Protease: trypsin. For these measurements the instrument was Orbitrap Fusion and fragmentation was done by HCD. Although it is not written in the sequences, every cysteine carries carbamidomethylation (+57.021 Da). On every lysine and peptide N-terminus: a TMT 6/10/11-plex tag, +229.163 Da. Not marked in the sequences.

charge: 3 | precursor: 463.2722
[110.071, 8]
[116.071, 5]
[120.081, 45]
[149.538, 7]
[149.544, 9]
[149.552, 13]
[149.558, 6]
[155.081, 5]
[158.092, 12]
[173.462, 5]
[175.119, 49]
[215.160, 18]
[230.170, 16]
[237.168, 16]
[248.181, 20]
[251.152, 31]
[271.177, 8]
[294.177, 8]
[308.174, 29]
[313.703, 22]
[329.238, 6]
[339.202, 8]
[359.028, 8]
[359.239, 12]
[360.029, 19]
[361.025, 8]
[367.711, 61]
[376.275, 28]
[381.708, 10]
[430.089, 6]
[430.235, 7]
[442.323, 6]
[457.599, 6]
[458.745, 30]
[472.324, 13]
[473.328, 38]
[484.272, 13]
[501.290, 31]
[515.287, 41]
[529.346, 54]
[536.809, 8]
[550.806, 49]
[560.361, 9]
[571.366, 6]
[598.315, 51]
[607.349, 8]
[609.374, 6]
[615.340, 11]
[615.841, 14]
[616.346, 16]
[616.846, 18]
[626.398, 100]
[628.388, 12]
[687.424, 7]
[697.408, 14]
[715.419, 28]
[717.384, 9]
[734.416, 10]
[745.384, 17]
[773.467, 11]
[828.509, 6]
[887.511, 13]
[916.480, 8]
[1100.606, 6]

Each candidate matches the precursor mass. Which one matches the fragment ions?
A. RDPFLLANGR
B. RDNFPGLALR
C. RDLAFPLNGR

B, peptide RDNFPGLALR.

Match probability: 0.99
Peak identities: 175.12 = y1, 359.24 = y3, 472.32 = y4, 529.35 = y5, 626.40 = y6, 313.70 = y6++, 773.47 = y7, 887.51 = y8, 251.15 = b2++, 615.34 = b3, 308.17 = b3++, 381.71 = b4++, 430.24 = b5++, 916.48 = b6, 458.75 = b6++, 515.29 = b7++, 1100.61 = b8, 550.81 = b8++, 607.35 = b9++, 158.09 = y1-NH3, 271.18 = y2-NH3, 609.37 = y6-NH3, 484.27 = b2-NH3, 598.32 = b3-NH3, 745.38 = b4-NH3, 457.60 = precursor-NH3+++, 155.08 = int(PG), 339.20 = int(PGLA), 120.08 = Imm-F, 230.17 = cleaved tag